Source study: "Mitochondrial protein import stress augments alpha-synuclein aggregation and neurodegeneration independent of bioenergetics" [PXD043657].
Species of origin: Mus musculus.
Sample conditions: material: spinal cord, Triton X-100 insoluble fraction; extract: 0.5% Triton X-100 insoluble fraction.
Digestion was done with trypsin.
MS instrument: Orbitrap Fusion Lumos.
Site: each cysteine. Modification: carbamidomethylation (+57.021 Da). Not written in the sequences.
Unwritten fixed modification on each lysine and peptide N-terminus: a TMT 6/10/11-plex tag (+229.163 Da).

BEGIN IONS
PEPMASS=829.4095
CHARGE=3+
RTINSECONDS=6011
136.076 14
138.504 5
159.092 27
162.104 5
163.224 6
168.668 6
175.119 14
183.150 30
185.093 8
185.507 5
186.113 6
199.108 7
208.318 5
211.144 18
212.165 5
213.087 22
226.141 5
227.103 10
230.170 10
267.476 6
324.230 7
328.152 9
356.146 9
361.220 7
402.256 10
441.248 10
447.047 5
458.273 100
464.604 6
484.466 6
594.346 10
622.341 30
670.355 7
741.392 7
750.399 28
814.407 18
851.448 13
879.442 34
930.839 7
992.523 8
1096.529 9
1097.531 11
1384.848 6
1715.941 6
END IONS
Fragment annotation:
136.076: immonium Y
159.092: immonium W
175.119: y1
183.150: internal LP-CO
185.093: internal PS
199.108: internal PE-CO
211.144: internal LP
213.087: internal PD
227.103: internal PE
230.170: whole tag
356.146: internal PEE
361.220: y3
402.256: b2
441.248: y4-NH3
458.273: y4
594.346: a4
622.341: b4
670.355: y6
741.392: y7
750.399: b5
851.448: a6
879.442: b6
992.523: b7
1096.529: y10
1097.531: y10 isotope
Peptide matches: {"ATGYQELPDWPEEAPDPSVR": "99%"}
Modified residues: only the fixed ones; Elemental formula: C108[13C]4H165N26[15N]O37; Calculated mass: 2485.1964 Da; Share of listed intensity explained: 78%; Backbone bonds with an ion: 11 of 19; Residues the ladder does not order: A1-T2, G3-Y4, P8-W10, P11-E13, P15-D16, S18-V19